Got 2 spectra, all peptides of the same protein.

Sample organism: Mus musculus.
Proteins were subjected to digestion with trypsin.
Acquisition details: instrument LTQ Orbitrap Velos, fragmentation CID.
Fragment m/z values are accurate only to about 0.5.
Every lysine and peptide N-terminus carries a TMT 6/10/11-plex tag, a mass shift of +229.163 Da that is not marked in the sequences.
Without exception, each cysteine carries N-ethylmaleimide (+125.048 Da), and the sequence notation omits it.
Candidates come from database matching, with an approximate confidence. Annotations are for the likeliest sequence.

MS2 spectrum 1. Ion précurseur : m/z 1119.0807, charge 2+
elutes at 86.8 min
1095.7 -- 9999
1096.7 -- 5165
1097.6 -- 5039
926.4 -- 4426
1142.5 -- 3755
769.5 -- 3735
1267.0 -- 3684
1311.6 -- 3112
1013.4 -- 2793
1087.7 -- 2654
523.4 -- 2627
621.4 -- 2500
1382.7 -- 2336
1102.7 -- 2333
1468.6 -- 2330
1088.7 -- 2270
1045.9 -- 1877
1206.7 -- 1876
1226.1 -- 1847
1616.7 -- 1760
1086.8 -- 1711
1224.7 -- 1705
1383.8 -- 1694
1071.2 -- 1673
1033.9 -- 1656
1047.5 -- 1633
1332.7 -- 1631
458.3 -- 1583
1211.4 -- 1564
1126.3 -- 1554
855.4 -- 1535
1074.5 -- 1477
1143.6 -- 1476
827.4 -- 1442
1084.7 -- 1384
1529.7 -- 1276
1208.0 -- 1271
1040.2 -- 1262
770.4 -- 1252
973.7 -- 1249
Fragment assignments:
m/z 523.4: y2 +FK
m/z 769.5: y4 +VF
m/z 1095.7: y7 +PND
m/z 1224.7: y8 +E
m/z 1311.6: y9 +S
m/z 1382.7: y10 +A
m/z 1529.7: y11 +F
m/z 1616.7: y12 +S
m/z 458.3: b2 +EV
m/z 621.4: b3 +Y
m/z 855.4: b5 +SF
m/z 926.4: b6 +A
m/z 1013.4: b7 +S
m/z 1142.5: b8 +E
m/z 1468.6: b11 +PND
m/z 827.4: a5
m/z 770.4: y4 13C
m/z 1096.7: y7 13C
m/z 1143.6: b8 13C
m/z 1383.8: y10 13C
Leading candidate: EVYSFASEPNDVFFK (secure, 99%)

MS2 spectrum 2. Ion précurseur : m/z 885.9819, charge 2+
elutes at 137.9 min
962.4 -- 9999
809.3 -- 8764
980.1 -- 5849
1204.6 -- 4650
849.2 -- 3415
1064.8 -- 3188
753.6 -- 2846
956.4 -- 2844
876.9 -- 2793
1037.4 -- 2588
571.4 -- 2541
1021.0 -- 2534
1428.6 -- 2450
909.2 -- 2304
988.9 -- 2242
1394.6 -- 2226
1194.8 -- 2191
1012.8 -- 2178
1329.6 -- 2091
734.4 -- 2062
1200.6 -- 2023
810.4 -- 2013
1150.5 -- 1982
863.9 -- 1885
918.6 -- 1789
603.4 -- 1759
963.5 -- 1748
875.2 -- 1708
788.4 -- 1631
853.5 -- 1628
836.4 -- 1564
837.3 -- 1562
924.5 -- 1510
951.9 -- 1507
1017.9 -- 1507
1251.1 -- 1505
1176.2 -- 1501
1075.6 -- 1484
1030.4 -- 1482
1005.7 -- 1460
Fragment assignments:
m/z 809.3: y7
m/z 924.5: y8 +D
m/z 1037.4: y9 +L
m/z 1200.6: y10 +Y
m/z 1329.6: y11 +E
m/z 1428.6: y12 +V
m/z 571.4: b3 +IVE
m/z 734.4: b4 +Y
m/z 962.4: b6 +LD
m/z 1075.6: b7 +I
m/z 1394.6: b10 +GFD
m/z 876.9: prec-H2O++
m/z 810.4: y7 13C
m/z 963.5: b6 13C
Leading candidate: IVEYLDIGFDTTR (secure, 99%)

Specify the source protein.
Collagen alpha-3(VI) chain (Col6a3, E9PWQ3).